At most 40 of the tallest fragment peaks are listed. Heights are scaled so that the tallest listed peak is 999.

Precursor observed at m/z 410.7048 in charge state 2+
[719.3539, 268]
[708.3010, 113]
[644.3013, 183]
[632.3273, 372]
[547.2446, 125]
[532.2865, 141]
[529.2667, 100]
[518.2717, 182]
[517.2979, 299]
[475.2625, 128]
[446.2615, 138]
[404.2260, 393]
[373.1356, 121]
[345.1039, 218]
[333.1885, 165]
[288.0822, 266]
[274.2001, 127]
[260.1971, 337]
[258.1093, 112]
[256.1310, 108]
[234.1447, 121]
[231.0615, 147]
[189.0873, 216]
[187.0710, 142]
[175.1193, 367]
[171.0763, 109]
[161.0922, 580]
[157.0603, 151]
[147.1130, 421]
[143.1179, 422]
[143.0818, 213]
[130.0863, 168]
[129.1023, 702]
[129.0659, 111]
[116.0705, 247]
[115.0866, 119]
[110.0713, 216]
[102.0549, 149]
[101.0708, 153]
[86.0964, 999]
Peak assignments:
Imm-L/I: 86.0964
internal-AG-CO: 101.0708
Imm-E: 102.0549
internal-AG: 129.0659
y1-H2O: 129.1023
y1-NH3: 130.0863
y1: 147.1130
a2: 161.0922
b2-H2O: 171.0763
internal-DA: 187.0710
b2: 189.0873
internal-AGE: 258.1093
y2: 260.1971
internal-DAGE: 373.1356
y4: 446.2615
y5: 517.2979
y6: 632.3273
y7: 719.3539
Sequences that fit: {"TSDAGELK": 0.99}
Chemical formula: C33H57N9O15; Theoretical neutral mass: 819.3974 Da; Precursor error: -2.9 ppm; Intensity explained: 56%; Bonds covered: 6 of 7; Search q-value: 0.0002; Observed mass: 819.395 Da

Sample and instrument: Digestion enzyme: trypsin. Fragment spectra were generated by HCD and measured on Orbitrap Exploris 240.